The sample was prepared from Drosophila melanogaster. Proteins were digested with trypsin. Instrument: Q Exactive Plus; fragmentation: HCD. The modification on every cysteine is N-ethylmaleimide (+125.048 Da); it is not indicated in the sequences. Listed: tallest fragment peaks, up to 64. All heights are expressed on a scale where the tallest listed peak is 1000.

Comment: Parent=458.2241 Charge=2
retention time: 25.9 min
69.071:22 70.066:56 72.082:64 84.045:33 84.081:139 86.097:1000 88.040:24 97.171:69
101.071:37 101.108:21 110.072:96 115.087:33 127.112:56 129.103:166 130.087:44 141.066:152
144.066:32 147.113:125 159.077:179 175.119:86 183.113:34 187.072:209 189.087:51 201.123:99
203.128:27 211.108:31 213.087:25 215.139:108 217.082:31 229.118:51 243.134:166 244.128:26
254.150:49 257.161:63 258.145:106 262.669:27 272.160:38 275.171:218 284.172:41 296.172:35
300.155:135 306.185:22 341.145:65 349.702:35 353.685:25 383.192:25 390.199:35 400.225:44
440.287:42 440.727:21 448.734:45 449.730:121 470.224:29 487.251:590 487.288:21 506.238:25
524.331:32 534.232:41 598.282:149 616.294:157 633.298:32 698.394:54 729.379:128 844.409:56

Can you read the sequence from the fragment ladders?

For precursor m/z 458.2241 and charge 2+: neutral mass 914.434 Da.

From the C-terminus, the y series, with water plus one proton (19.018) as its origin:
y1 147.113: +128.095 = K
y2 275.171: +128.058 = Q
y3 390.199: +115.028 = D
y4 487.251: +97.052 = P
y5 616.294: +129.043 = E
y6 729.379: +113.085 = L/I
y7 844.409: +115.030 = D
Whole peptide (MH+) minus the last y ion: 71.03 = A

The b ions, taken from the N-terminus, build up from a proton (1.007):
b? 187.072: +186.065 = a gap, perhaps W, or A + D, or E + G
b? 300.155: +113.083 = L/I

Assigned peptide ADIEPDQK, theoretical mass 914.435 Da. The mass differences alone cannot distinguish L from I.

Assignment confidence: 99%
Fragment matches: 86.10 = immonium L/I, 487.25 = y4, 275.17 = y2, 187.07 = b2, 159.08 = a2, 129.10 = y1-H2O, 243.13 = IE internal, 616.29 = y5, 598.28 = y5-H2O, 84.08 = immonium K-NH3, 300.16 = b3, 729.38 = y6, 147.11 = y1, 215.14 = IE-CO internal, 258.15 = y2-NH3, 201.12 = DI-CO internal, 341.15 = PDQ internal, 257.16 = y2-H2O, 70.07 = immonium P, 844.41 = y7, 229.12 = DI internal, 130.09 = y1-NH3, 272.16 = a3, 101.07 = immonium Q, 390.20 = y3, 84.05 = immonium E-H2O, 470.22 = y4-NH3, 244.13 = y4^2, 213.09 = PD internal, 88.04 = immonium D, 101.11 = immonium K